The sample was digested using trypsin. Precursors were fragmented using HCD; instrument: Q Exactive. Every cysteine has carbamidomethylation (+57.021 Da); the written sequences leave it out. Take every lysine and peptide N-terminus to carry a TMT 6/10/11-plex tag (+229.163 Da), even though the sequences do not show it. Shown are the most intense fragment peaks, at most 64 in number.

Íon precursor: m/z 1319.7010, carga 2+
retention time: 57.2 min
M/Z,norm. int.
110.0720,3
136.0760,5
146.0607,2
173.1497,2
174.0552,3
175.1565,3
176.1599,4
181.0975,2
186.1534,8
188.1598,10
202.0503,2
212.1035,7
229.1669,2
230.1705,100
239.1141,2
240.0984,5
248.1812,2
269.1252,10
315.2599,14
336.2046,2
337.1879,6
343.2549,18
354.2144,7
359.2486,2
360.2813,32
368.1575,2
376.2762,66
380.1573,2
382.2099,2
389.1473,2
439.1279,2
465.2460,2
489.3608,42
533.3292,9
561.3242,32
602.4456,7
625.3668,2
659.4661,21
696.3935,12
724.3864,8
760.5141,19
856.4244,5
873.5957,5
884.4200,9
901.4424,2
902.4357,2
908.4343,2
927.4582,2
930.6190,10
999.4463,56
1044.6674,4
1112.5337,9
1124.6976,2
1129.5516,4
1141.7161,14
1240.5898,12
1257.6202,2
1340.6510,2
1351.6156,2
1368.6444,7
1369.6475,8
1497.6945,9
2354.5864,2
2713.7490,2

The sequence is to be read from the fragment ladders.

Precursor record: m/z 1319.7010 | charge 2+ | neutral mass 2637.387 Da.

y fragments, read from the C-terminus, starting with one water and one proton (19.018):
y1 376.2762: +357.2584 = K(+229.16)
y2 489.3608: +113.0846 = L/I
y3 602.4456: +113.0848 = L/I
y4 659.4661: +57.0205 = G
y5 760.5141: +101.0480 = T
y6 873.5957: +113.0816 = L/I
y7 930.6190: +57.0233 = G
y8 1044.6674: +114.0484 = N
y9 1141.7161: +97.0487 = P
Last y ion to whole peptide (MH+): 1496.68 = a gap, left open

Stepping through the b ions from the N-terminus, beginning from a proton (1.007):
b1 343.2549: +342.2476 = L/I with the terminal +229.16
b 561.3242: +218.0693 = possibly A + M(+15.99), or M + S (order not shown)
b 724.3864: +163.0622 = Y
b 884.4200: +160.0336 = C(+57.02)
b 999.4463: +115.0263 = D
b 1112.5337: +113.0874 = L/I
b 1240.5898: +128.0561 = Q
b 1368.6444: +128.0546 = Q
b 1497.6945: +129.0501 = E

From these steps alone: L[218.0693]YCDLQQEPNGLTGLLK. Any L could be I.

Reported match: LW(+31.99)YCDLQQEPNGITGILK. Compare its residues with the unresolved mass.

218.0693: W(+31.99), 218.069 by calculation
Peptide mass: 2637.388 Da (calculated).

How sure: 0.90
Peak assignments:
m/z 376.2762: y1
m/z 489.3608: y2
m/z 602.4456: y3
m/z 659.4661: y4
m/z 760.5141: y5
m/z 873.5957: y6
m/z 930.6190: y7
m/z 1044.6674: y8
m/z 1141.7161: y9
m/z 343.2549: b1
m/z 561.3242: b2
m/z 724.3864: b3
m/z 884.4200: b4
m/z 999.4463: b5
m/z 1112.5337: b6
m/z 1240.5898: b7
m/z 1368.6444: b8
m/z 1497.6945: b9
m/z 359.2486: y1-NH3
m/z 1124.6976: y9-NH3
m/z 1351.6156: b8-NH3
m/z 315.2599: a1
m/z 533.3292: a2
m/z 696.3935: a3
m/z 856.4244: a4
m/z 1340.6510: a8
m/z 212.1035: PN internal
m/z 269.1252: PNG internal
m/z 382.2099: PNGI internal
m/z 389.1473: CDL internal
m/z 439.1279: YCD internal
m/z 136.0760: imm Y
m/z 230.1705: tag ion
m/z 1369.6475: b8 13C